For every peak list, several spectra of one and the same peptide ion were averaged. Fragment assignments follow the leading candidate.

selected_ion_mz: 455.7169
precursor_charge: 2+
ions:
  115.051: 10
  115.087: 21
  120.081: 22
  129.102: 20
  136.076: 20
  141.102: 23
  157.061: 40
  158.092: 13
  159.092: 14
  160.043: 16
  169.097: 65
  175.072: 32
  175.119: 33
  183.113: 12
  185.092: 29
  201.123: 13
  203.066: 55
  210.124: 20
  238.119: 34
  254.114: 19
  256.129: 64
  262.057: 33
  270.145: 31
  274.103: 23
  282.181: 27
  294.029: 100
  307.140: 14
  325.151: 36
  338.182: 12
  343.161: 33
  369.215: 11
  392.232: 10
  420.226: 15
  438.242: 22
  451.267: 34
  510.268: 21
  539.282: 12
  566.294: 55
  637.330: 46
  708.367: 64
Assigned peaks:
| m/z | ion |
|---|---|
| 175.119 | y1 +R |
| 338.182 | y2 +Y |
| 451.267 | y3 +L |
| 566.294 | y4 +D |
| 637.330 | y5 +A |
| 708.367 | y6 +A |
| 203.066 | b2 +SD |
| 274.103 | b3 +A |
| 158.092 | y1-NH3 |
| 175.072 | a2 |
| 136.076 | imm Y |
Best match: SDAADLYR
Estimated probability: 99%
Modifications: none | Formula: C38H59N11O15 | Calculated mass: 909.4192 Da | Intensity explained: 33% | Bond coverage: 6 of 7 | Species: Escherichia coli | Order taken from the database: S1-D2

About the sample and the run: Species: Escherichia coli. Frag. method: HCD.